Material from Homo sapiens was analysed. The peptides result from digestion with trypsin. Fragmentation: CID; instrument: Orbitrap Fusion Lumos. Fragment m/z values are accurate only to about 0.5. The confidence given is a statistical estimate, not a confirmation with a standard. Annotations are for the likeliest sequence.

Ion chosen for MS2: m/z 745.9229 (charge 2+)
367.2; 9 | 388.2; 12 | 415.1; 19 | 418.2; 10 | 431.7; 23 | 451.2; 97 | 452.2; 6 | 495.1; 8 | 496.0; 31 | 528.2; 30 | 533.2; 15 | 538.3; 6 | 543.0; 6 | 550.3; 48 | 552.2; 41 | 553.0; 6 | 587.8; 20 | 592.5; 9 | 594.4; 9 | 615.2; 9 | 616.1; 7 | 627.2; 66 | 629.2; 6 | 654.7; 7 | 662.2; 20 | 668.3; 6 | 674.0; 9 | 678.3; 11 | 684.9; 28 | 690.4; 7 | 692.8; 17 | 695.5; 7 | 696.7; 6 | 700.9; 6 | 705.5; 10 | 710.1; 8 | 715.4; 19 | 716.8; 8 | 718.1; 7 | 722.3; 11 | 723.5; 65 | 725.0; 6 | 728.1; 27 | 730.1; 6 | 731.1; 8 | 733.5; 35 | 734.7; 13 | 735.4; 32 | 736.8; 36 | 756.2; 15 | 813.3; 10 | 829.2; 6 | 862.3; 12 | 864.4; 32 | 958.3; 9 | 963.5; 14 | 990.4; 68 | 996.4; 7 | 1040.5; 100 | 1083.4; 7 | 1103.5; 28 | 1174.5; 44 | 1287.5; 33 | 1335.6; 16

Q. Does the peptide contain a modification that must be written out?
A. Yes, acetylation on the N-terminus and a TMTpro tag on K11.

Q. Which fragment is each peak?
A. y1 = 451.2, y2 = 550.3, y3 = 678.3, y4 = 735.4, y5 = 864.4, y6 = 963.5, b4 = 415.1, b5 = 528.2, b6 = 627.2, b7 = 756.2, b8 = 813.3, b10 = 1040.5, y2-17 = 533.2, precursor-18^2 = 736.8, y1+i = 452.2

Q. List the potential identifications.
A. {"[Acetyl]-TEAALVEGQVK[TMTpro]": "confident"}

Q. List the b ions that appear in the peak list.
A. b4, b5, b6, b7, b8 and b10.

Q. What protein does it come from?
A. Protein Dok-7 (DOK7, Q18PE1), residues 2 to 12.